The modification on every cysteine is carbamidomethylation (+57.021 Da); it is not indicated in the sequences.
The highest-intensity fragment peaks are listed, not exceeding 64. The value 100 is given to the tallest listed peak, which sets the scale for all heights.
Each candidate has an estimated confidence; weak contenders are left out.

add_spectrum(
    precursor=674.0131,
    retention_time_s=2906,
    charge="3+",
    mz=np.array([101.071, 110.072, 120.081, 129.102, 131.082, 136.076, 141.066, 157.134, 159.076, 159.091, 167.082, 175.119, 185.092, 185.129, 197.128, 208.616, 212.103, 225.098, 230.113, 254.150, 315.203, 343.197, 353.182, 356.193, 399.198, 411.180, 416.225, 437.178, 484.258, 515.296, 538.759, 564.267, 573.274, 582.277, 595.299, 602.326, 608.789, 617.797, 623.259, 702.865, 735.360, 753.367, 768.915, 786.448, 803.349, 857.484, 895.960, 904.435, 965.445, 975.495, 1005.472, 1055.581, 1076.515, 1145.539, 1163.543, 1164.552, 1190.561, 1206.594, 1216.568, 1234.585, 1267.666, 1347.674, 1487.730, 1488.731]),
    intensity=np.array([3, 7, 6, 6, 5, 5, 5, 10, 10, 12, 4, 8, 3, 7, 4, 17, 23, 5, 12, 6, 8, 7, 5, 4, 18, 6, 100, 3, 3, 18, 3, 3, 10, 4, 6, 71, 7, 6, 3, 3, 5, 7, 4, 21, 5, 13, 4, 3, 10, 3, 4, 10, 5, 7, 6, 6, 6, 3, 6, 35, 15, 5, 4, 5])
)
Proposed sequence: ASALWSHPDPTALASVPGSR, 99%
Formula: C89H138N26O28; Precursor error: +0.0 ppm; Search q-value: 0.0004; From protein: ESX-3 secretion system protein EccC3 (eccC3, P9WNA9); Taxon: Mycobacterium tuberculosis; Order not shown by the fragments: A1-S2, W5-S6, P8-D9, P10-T11, P17-S19
Annotation: 175.119 = y(1) | 416.225 = y(4) | 208.616 = y(4)²⁺ | 515.296 = y(5) | 602.326 = y(6) | 786.448 = y(8) | 857.484 = y(9) | 1055.581 = y(11) | 1267.666 = y(13) | 702.865 = y(14)²⁺ | 895.960 = y(17)²⁺ | 159.076 = b(2) | 230.113 = b(3) | 343.197 = b(4) | 753.367 = b(7) | 965.445 = b(9) | 1163.543 = b(11) | 582.277 = b(11)²⁺ | 1234.585 = b(12) | 617.797 = b(12)²⁺ | 1347.674 = b(13) | 399.198 = y(4)-NH3 | 141.066 = b(2)-H2O | 212.103 = b(3)-H2O | 735.360 = b(7)-H2O | 1145.539 = b(11)-H2O | 573.274 = b(11)-H2O²⁺ | 1216.568 = b(12)-H2O | 608.789 = b(12)-H2O²⁺ | 1487.730 = b(15)-H2O | 131.082 = a(2) | 315.203 = a(4) | 1206.594 = a(12) | 157.134 = internal-AL-CO | 185.129 = internal-AL | 197.128 = internal-VP | 225.098 = internal-SH | 254.150 = internal-VPG | 411.180 = internal-WSH | 437.178 = internal-SHPD | 110.072 = imm H | 159.091 = imm W | 1164.552 = b(11) isotope | 1488.731 = b(15)-H2O isotope

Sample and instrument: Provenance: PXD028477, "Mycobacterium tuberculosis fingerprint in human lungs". The study covers Homo sapiens and Mycobacterium tuberculosis H37Rv. Sample details: material: exhaled breath condensate; extract: total protein, trypsin digest. The proteins underwent trypsin digestion. The instrument was Q Exactive HF-X.